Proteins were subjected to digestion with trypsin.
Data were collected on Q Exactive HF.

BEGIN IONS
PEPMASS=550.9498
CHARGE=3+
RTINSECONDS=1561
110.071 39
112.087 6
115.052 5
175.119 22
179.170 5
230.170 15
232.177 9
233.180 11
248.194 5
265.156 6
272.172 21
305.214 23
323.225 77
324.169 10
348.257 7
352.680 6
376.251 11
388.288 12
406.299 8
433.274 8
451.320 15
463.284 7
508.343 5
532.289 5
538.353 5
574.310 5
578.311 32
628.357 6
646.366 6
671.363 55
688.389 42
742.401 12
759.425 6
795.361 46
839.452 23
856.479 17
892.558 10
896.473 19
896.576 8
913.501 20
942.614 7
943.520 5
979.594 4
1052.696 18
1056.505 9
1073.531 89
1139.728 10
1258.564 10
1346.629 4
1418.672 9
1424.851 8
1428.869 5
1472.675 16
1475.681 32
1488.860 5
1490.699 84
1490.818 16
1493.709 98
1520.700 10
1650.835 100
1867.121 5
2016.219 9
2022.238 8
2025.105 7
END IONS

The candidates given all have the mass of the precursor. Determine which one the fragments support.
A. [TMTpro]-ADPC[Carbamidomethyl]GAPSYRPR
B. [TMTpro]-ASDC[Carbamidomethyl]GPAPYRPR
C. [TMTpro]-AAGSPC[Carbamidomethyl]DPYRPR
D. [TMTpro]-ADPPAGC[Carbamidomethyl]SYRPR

Pick B, [TMTpro]-ASDC[Carbamidomethyl]GPAPYRPR.

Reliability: secure, 99%
Peak assignments: 175.12 y1, 272.17 y2, 688.39 y5, 759.43 y6, 856.48 y7, 913.50 y8, 1073.53 y9, 376.25 b1, 463.28 b2, 578.31 b3, 795.36 b5, 574.31 y4-NH3, 671.36 y5-NH3, 742.40 y6-NH3, 839.45 y7-NH3, 896.47 y8-NH3, 1056.51 y9-NH3, 1258.56 y11-NH3, 348.26 a1, 1650.84 precursor, 112.09 imm. R-NH3, 305.21 whole tag